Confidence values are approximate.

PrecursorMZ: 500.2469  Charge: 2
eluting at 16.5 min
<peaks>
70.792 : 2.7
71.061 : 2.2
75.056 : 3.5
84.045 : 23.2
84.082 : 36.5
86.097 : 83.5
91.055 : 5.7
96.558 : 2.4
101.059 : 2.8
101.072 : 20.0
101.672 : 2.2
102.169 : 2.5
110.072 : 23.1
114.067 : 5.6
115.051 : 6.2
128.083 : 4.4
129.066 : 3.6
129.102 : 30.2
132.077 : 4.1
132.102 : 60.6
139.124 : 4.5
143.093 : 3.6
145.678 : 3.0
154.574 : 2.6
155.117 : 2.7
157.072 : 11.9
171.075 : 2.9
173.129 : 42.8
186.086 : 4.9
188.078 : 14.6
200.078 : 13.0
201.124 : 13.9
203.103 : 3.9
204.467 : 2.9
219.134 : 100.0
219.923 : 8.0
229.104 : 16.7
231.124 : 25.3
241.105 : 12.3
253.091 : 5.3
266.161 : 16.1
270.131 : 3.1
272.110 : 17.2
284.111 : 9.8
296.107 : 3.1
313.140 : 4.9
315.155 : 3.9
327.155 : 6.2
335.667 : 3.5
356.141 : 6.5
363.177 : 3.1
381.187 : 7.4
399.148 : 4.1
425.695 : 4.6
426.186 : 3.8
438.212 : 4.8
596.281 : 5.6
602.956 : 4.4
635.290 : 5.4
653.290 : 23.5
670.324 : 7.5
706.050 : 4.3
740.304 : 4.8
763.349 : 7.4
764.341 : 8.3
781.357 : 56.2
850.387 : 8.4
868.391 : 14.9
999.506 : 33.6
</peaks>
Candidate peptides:
1. KHDGTGGQSI (confident, 99%)
Calculated monoisotopic mass: 998.4781 Da | Precursor mass error: +1.1 ppm | Bonds covered: 8 of 9 | Organism: Homo sapiens | Order not fixed by the main ion series: K1-H2
Annotated peaks: 132.102: y1; 219.134: y2; 266.161: b2; 381.187: b3; 438.212: b4; 270.131: b5^2+; 596.281: b6; 653.290: b7; 327.155: b7^2+; 781.357: b8; 868.391: b9; 201.124: y2-H2O; 363.177: b3-H2O; 635.290: b7-H2O; 763.349: b8-H2O; 764.341: b8-NH3; 850.387: b9-H2O; 425.695: b9-H2O^2+; 426.186: b9-NH3^2+; 115.051: GG internal; 186.086: GQ internal; 253.091: HD internal; 84.045: immonium Q-NH3; 84.082: immonium K-NH3; 86.097: immonium L/I; 101.072: immonium Q; 110.072: immonium H

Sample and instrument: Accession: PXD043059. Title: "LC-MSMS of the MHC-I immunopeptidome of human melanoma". organism=Homo sapiens. Conditions of this sample: extract: MHC class I immunoprecipitated peptides. The peptides under study were measured in the absence of a protease digestion step. Instrument used: orbitrap.